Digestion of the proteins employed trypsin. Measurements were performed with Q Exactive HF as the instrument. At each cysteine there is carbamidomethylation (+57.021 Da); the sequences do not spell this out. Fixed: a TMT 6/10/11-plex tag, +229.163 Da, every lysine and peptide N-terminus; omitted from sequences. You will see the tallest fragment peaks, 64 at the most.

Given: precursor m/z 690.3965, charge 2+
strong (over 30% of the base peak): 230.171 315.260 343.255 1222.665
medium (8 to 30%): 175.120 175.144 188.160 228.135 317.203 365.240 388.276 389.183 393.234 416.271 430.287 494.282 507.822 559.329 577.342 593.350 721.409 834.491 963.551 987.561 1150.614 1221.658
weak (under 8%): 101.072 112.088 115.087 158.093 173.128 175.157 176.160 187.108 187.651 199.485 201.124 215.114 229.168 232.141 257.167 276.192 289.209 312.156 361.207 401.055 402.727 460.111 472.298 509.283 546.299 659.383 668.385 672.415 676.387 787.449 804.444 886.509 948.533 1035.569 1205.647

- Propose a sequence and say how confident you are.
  {"YTVQINSIGR": "99%"}

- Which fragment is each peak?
  immonium Q at 101.07, immonium R-NH3 at 112.09, y1-NH3 at 158.09, y1 at 175.12, y2-NH3 at 215.11, cleaved tag at 230.17, y2 at 232.14, a1 at 365.24, b1 at 393.23, b2 at 494.28, y5 at 546.30, b3 at 593.35, y6 at 659.38, b4 at 721.41, y7 at 787.45, b5 at 834.49, y8 at 886.51, b6 at 948.53, y9 at 987.56, b7 at 1035.57

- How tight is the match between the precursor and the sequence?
  That is an error of +0.9 ppm, since the calculated m/z is 690.3959.